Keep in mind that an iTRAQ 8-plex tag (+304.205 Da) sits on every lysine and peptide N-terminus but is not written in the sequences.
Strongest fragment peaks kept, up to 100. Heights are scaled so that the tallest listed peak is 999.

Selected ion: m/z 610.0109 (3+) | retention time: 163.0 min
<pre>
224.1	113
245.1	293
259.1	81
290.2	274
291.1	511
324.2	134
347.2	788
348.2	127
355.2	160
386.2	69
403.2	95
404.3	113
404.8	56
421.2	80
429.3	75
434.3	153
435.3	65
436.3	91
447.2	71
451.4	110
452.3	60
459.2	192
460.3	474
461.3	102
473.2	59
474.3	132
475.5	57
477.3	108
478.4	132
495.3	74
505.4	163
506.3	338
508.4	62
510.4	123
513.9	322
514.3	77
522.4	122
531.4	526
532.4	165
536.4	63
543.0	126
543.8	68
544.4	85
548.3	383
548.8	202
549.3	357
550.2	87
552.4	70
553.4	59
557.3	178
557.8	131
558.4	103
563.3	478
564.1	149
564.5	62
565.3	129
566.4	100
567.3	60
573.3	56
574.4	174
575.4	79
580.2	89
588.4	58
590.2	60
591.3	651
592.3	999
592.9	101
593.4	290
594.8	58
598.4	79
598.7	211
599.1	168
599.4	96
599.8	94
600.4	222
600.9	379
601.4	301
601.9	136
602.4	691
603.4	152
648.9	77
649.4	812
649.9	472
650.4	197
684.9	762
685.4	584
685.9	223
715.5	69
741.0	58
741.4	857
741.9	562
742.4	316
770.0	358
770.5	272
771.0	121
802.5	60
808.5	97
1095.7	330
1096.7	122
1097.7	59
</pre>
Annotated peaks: 290.2: y2 | 347.2: y3 | 460.3: y4 | 531.4: y5 | 602.4: y6 | 715.5: y7 | 802.5: y8 | 592.3: y11 2+ | 404.3: b1 | 808.5: b4 | 557.3: b7 2+ | 649.4: b9 2+ | 684.9: b10 2+ | 741.4: b11 2+ | 770.0: b12 2+ | 514.3: y5-NH3 | 461.3: y4 M+1 | 532.4: y5 M+1 | 603.4: y6 M+1
Candidate peptides: {"VIQYFASIAAIGDR": "99%"}
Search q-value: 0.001

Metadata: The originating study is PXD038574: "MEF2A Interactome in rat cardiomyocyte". This one is from Rattus norvegicus. Sample conditions: strain: Sprague Dawley; material: primary neonatal cardiomyocytes; treatment: anti-Flag immunoprecipitation; medium: DMEM/F12 with 10% fetal bovine serum; mixed conditions: 3 Flag-MEF2A transfected and 3 non-transfected control IPs. The proteins had been digested by trypsin. Acquisition: CID on Orbitrap Fusion. MS2 resolution: low (0.5 m/z tolerance).